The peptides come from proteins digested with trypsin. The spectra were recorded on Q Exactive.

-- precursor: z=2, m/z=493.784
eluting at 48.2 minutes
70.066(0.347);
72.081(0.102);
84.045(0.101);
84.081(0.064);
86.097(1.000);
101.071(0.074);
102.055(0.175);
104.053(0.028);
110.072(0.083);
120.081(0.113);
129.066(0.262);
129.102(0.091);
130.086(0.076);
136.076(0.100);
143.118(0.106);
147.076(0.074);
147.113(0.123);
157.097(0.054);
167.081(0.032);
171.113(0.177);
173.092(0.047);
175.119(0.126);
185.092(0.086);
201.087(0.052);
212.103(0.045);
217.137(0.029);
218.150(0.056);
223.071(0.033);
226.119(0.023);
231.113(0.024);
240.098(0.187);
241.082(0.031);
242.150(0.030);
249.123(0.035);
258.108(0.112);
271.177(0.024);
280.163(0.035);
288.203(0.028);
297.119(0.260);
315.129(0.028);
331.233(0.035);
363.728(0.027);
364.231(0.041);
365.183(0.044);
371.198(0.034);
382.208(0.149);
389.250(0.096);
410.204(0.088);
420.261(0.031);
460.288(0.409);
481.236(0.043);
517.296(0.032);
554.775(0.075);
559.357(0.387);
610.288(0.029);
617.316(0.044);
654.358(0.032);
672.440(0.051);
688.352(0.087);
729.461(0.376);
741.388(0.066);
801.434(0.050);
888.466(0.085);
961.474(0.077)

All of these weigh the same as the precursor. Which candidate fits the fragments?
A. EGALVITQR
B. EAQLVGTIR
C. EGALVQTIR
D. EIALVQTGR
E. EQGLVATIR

E fits best.

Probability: 99%
Marked peaks: 72.081 (imm V); 84.045 (imm E-18); 86.097 (imm L/I); 101.071 (imm Q); 102.055 (a1); 173.092 (internal AT); 175.119 (y1); 240.098 (b2-18); 241.082 (b2-17); 258.108 (b2); 271.177 (y2-17); 288.203 (y2); 297.119 (b3-18); 315.129 (b3); 389.250 (y3); 410.204 (b4-18); 420.261 (y8-18^2+); 460.288 (y4); 559.357 (y5); 672.440 (y6); 729.461 (y7)
Probably co-isolated: LGAEFGYSHGEIAK (3+), giving 147.113 (y1); 171.113 (b2); 218.150 (y2); 242.150 (b3); 331.233 (y3); 517.296 (y5); 654.358 (y6); 741.388 (y7); 961.474 (y9)